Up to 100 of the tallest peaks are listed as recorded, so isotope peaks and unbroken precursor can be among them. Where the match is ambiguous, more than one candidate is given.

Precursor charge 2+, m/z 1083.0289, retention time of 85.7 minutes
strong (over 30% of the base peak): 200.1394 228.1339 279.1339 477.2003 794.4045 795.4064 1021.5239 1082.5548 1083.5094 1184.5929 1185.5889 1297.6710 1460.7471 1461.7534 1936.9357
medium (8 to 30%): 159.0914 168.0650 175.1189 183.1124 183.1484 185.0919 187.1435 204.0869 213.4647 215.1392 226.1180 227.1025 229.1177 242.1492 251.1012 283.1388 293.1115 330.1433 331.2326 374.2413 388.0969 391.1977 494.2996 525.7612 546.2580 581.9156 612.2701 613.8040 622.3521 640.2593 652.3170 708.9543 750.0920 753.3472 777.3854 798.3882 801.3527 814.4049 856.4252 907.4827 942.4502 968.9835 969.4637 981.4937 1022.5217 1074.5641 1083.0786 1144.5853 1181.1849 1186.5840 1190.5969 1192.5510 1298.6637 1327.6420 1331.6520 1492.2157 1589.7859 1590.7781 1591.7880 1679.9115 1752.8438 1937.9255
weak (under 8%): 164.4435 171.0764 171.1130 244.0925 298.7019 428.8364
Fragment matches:
171.1130 → int LG
185.0919 → int PS
200.1394 → a2
228.1339 → b2
244.0925 → int DQ
251.1012 → int SY
293.1115 → int YE
331.2326 → y3
391.1977 → int LYN
477.2003 → int PSYE
494.2996 → y4
622.3521 → y5
640.2593 → int PSYEY
753.3472 → int PSYEYL
777.3854 → y7-NH3
794.4045 → y7
795.4064 → y7 isotope
907.4827 → y8
968.9835 → y16^2
1021.5239 → y9
1022.5217 → y9 isotope
1184.5929 → y10
1185.5889 → y10 isotope
1186.5840 → y10 2nd isotope
1297.6710 → y11
1298.6637 → y11 isotope
1460.7471 → y12
1461.7534 → y12 isotope
1589.7859 → y13
1590.7781 → y13 isotope
1591.7880 → y13 2nd isotope
1752.8438 → y14
1936.9357 → y16
1937.9255 → y16 isotope
Match: NLPSYEYLYNLGDQYALK picked at isotope +1 0.90
Elemental formula: C101H146N22O31
Backbone bonds with an ion: 12 of 17
Measured neutral mass: 2164.043 Da (M+1 peak)
Stretches of unproven order: N1-L2, P3-S4, G12-D13, A16-K18

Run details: The analysed material came from Homo sapiens. Recorded for this sample: material: lung tissue; clinical group: adjacent non-malignant lung tissue; method: nanoLC-MS/MS, Q Exactive Plus, data-dependent, label-free. Fragmentation | HCD.